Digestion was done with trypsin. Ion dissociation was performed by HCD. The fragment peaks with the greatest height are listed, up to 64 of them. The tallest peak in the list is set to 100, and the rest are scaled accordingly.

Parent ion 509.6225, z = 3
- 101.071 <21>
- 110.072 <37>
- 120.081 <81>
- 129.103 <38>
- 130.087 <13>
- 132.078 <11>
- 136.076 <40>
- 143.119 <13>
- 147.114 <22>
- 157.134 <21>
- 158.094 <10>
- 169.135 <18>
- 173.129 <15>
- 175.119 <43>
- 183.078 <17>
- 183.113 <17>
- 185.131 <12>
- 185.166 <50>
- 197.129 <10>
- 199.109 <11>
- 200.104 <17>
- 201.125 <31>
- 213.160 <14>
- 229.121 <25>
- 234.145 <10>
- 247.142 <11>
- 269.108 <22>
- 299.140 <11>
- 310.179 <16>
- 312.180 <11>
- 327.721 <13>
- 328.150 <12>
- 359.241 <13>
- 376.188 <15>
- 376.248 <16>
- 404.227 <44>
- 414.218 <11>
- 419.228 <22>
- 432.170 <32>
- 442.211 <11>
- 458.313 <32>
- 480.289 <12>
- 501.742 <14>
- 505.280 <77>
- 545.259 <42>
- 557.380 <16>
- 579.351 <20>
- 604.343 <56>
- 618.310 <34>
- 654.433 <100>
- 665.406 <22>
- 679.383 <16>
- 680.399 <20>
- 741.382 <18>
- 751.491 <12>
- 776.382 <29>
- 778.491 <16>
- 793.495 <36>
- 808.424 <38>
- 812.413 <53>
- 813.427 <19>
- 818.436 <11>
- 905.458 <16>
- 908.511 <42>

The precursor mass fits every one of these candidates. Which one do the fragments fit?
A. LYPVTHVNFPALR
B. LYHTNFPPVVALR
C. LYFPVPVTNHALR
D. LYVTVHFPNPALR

The answer is LYHTNFPPVVALR, option B. How many b and y ions match? 2 for A, 10 for B, 2 for C and 2 for D.

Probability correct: 99%
Peak labels: imm H = 110.07, imm F = 120.08, imm Y = 136.08, y1-NH3 = 158.09, y1 = 175.12, y6++ = 327.72, y3 = 359.24, y7++ = 376.25, b3 = 414.22, y4 = 458.31, y5 = 557.38, y6 = 654.43, y7 = 751.49, b6 = 776.38